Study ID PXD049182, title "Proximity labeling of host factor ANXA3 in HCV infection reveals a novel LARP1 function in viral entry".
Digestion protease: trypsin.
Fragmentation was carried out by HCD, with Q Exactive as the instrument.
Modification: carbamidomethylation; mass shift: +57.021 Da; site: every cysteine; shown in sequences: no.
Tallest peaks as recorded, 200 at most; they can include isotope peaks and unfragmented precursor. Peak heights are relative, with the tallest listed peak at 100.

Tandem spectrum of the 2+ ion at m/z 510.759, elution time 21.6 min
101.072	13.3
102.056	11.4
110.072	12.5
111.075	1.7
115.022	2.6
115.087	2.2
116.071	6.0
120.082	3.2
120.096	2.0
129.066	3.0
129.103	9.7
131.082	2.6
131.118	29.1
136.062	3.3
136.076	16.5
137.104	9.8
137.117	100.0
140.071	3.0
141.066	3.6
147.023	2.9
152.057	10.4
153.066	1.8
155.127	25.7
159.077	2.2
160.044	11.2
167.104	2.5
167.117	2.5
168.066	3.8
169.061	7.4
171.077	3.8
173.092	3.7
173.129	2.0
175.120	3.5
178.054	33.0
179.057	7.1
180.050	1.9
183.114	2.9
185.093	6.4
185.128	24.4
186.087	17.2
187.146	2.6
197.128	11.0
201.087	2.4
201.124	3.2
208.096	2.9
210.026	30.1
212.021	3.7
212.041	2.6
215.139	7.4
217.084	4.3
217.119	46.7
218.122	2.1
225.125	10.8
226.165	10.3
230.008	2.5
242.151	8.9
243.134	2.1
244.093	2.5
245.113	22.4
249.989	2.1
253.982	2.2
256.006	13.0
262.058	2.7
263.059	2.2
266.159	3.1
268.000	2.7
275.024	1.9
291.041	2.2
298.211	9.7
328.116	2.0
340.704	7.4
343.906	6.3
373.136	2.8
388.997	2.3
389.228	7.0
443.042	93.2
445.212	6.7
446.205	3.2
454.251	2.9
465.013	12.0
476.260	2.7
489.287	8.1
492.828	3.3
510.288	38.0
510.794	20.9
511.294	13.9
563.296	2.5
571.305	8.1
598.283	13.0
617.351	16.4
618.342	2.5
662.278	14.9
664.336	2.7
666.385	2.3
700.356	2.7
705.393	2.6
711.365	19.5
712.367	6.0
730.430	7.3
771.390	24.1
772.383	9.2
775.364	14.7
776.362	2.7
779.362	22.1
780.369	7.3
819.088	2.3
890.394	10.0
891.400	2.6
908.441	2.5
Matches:
1. LQDTSSYAK[Label:13C(6)15N(2)] (confidence 90%)
Modified residues: a heavy SILAC label on K9
Formula: C37[13C]6H69N9[15N]2O17
Explained intensity: 23%
Backbone bonds with an ion: 7 of 8
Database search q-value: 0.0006
Protein match: Desmoplakin (DSP, P15924)
Observed mass: 1019.503 Da
Fragment matches: 101.072 is immonium Q; 136.076 is immonium Y; 137.117 is y1-H2O+; 155.127 is y1+; 225.125 is b2-NH3+; 226.165 is y2+; 242.151 is b2+; 389.228 is y3+; 445.212 is y8-H2O++; 476.260 is y4+; 563.296 is y5+; 664.336 is y6+; 779.362 is y7+; 780.369 is y7+ isotope; 890.394 is y8-NH3+; 891.400 is y8-NH3+ isotope